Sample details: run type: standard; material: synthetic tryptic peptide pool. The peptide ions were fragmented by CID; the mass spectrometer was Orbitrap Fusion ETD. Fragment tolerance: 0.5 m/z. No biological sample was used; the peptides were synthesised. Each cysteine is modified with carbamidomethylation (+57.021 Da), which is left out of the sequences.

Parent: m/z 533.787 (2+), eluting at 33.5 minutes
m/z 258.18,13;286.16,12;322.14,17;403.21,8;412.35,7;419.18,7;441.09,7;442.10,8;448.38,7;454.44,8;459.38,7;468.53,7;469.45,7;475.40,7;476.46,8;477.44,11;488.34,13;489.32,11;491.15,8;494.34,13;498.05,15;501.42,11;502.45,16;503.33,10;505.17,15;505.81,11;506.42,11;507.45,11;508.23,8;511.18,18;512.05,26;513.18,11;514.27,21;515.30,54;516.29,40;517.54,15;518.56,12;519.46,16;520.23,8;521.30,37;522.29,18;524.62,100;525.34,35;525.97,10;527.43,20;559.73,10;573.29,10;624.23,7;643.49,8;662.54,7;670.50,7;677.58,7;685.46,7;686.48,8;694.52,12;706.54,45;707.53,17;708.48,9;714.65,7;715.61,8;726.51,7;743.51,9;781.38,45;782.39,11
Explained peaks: 494.34 y5; 694.52 y7; 781.38 y8; 286.16 b2; 573.29 b5; 743.51 b7; 442.10 b4-H2O; 258.18 a2; 524.62 precursor-H2O^2; 782.39 y8+i
First choice: WVSSLAVHPA
Confidence: fairly high
Other contenders: n/a
Modifications: none | Explained intensity: 24% | Backbone bonds with an ion: 4 of 9 | Order taken from the database: W1-V2, S4-L5, A6-V7, H8-A10